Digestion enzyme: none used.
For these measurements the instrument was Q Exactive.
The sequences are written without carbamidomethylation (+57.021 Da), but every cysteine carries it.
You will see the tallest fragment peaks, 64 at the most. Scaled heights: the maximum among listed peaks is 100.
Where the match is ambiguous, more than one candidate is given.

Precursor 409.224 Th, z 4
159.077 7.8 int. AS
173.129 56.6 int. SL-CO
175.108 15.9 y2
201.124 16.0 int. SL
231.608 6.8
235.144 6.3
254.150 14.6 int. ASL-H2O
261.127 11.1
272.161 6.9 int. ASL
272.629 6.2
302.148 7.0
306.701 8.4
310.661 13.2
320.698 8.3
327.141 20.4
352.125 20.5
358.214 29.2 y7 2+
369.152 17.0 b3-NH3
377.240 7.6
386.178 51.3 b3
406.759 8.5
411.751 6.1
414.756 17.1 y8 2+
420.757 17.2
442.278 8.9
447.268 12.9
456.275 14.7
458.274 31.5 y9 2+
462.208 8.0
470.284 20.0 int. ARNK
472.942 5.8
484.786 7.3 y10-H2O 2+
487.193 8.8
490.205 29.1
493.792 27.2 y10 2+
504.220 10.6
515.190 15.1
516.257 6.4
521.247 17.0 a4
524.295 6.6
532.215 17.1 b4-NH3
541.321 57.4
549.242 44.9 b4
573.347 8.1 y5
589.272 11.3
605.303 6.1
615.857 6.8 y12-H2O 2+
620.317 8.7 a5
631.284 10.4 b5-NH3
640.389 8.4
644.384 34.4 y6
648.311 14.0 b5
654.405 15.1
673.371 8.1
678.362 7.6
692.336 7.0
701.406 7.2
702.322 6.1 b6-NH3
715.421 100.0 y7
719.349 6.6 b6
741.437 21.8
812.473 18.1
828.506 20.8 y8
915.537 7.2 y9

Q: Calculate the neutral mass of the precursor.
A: It is 1632.867 Da, since (m/z − 1.00728) × 4 gives that value.

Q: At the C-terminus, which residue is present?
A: Glycine (G).

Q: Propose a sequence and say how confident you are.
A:
* NDRYVASLAARNKVG (0.99)